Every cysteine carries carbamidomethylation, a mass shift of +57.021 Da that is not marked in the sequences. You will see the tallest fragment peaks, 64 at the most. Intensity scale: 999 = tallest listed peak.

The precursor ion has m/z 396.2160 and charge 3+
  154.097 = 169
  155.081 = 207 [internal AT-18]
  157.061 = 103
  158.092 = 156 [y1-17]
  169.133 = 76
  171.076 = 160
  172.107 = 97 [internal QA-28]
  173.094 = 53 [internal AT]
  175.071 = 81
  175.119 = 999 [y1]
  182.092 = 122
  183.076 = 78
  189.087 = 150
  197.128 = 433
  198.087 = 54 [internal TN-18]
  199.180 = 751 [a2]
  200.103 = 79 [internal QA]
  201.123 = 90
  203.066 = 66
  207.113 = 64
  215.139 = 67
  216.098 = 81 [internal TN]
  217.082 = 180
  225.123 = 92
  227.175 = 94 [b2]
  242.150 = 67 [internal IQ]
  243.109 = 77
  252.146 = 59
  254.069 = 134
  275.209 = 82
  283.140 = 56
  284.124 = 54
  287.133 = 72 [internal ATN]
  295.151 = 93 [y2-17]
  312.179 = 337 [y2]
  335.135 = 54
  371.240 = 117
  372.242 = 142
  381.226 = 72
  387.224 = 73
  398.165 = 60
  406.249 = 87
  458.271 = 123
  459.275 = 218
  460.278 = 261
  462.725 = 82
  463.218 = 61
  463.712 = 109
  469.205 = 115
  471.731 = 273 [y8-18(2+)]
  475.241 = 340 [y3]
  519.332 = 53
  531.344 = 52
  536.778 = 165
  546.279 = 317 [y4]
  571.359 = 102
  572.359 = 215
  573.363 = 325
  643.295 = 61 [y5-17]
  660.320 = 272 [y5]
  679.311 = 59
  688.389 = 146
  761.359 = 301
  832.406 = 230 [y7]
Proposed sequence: LIQATNAYHR
Reliability: near certain, 99%
Theoretical neutral mass: 1185.6255 Da
Mass error: +0.6 ppm
Matched intensity: 46%
Backbone bonds with an ion: 7 of 9
Protein match: FAD dependent oxidoreductase domain-containing protein (SPO0587, Q5LVV8)
Residues: 231-240
Organism: Ruegeria pomeroyi
Measured neutral mass: 1185.626 Da
Residues whose order the peaks leave open: A4-T5

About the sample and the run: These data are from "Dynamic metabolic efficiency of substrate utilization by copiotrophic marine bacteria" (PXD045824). The study covers Alteromonas macleodii and Ruegeria pomeroyi DSS-3. Recorded for this sample: strain: DSS-3; material: cells; medium: glucose + acetate. Protease for the digest: trypsin. Measured on Orbitrap Fusion.